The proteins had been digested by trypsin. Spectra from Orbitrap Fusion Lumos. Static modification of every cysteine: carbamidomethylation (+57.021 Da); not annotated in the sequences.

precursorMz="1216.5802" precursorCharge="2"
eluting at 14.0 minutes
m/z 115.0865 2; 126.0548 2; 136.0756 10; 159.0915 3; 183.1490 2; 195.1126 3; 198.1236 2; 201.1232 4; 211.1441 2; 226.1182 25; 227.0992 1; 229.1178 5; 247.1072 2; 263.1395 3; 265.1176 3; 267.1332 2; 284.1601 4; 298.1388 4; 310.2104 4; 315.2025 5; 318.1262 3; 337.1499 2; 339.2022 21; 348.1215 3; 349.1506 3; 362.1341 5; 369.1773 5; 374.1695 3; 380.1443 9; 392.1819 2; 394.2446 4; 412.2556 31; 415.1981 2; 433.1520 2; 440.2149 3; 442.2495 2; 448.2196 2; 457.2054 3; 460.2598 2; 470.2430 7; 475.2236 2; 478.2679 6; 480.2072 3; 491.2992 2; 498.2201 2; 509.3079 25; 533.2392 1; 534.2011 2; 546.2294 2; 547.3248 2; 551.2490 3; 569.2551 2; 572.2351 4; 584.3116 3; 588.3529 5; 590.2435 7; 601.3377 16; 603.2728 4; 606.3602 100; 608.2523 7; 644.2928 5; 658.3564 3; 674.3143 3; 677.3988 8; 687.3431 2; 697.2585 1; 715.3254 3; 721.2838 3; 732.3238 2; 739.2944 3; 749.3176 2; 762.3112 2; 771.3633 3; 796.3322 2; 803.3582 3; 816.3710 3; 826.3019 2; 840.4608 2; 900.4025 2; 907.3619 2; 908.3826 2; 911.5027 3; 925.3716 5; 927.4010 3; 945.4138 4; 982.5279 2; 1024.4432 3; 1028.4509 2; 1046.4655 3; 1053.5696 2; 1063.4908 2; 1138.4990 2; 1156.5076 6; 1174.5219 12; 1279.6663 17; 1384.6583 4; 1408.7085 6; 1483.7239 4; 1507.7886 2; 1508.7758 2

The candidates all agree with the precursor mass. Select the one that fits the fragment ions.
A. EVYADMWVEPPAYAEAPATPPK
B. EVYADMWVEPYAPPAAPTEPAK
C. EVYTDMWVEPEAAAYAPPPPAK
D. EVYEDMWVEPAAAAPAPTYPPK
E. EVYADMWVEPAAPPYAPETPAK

C, that is, EVYTDMWVEPEAAAYAPPPPAK. Matches (b and y ions) = 2 for A, 3 for B, 18 for C, 2 for D and 3 for E.

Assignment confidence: almost certain, 99%
Peak assignments: y3 315.2025, y4 412.2556, y5 509.3079, y6 606.3602, y7 677.3988, y8 840.4608, y9 911.5027, y10 982.5279, y11 1053.5696, y13 1279.6663, y14 1408.7085, y15 1507.7886, b2 229.1178, b3 392.1819, b5 608.2523, b6 739.2944, b7 925.3716, b8 1024.4432, y4-H2O 394.2446, b3-H2O 374.1695, b4-H2O 475.2236, b5-H2O 590.2435, b6-H2O 721.2838, b7-H2O 907.3619, a2 201.1232, PP internal 195.1126, YT-H2O internal 247.1072, VY internal 263.1395, YT internal 265.1176, PEA internal 298.1388, MW internal 318.1262, TDM internal 348.1215, YTD-H2O internal 362.1341, PEAA internal 369.1773, YTD internal 380.1443, WVE internal 415.1981, DMW internal 433.1520, PEAAA internal 440.2149, TDMW internal 534.2011, PEAAAY internal 603.2728, imm(Y) 136.0756, imm(W) 159.0915